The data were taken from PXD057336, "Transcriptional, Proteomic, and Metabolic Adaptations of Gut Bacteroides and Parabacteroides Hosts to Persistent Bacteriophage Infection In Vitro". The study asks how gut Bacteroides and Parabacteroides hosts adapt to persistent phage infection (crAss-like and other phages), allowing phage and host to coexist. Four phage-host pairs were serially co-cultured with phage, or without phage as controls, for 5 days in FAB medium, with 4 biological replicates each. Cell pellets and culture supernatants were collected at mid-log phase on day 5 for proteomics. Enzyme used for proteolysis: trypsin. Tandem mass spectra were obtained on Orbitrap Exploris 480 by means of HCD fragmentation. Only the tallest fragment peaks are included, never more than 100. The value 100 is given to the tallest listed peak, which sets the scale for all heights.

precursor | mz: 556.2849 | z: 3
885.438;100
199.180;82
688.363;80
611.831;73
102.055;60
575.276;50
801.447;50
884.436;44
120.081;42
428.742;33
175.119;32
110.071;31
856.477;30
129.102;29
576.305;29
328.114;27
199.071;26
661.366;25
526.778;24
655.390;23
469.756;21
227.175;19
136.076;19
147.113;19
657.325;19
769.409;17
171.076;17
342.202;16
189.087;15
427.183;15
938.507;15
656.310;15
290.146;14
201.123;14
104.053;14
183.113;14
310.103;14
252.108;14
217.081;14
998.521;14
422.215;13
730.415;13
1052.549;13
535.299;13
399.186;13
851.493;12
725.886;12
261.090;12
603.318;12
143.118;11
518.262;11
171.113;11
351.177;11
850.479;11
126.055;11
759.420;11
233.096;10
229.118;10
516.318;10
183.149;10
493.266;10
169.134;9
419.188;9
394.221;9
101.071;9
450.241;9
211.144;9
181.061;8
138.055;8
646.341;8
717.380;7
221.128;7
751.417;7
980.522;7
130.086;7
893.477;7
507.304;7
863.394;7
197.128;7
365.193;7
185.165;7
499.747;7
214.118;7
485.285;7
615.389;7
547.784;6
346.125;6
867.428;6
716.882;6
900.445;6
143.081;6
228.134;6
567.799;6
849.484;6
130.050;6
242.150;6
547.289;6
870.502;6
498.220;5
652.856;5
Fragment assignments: a1 102.055, immonium H 110.071, int VA-CO 143.118, int VA 171.113, y1 175.119, a2 189.087, b2-H2O 199.071, int IL-CO 199.180, int EV-CO 201.123, int VN 214.118, b2 217.081, int IL 227.175, int EV 229.118, int NH 252.108, y2 290.146, b3-H2O 328.114, b3 346.125, int VNH 351.177, int NHI 365.193, y3 419.188, int AVNH 422.215, b4-H2O 427.183, y8++ 469.756, b5-H2O 498.220, y4 518.262, y9++ 526.778, y10-NH3++ 567.799, y5 575.276, y11-NH3++ 603.318, y11++ 611.831, y12-NH3++ 652.856, y12++ 661.366, y6 688.363, y13-H2O++ 716.882, y13-H2O++ isotope 717.380, y13++ 725.886, y14++ 769.409, y7 801.447, y8 938.507, y9 1052.549
Best match: ESEVAVNHILGVEDR (very high)
Formula: C70H115N21O26
Monoisotopic mass: 1665.8322 Da
Mass error: +0.4 ppm
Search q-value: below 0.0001
Order not shown by the fragments: A5-V6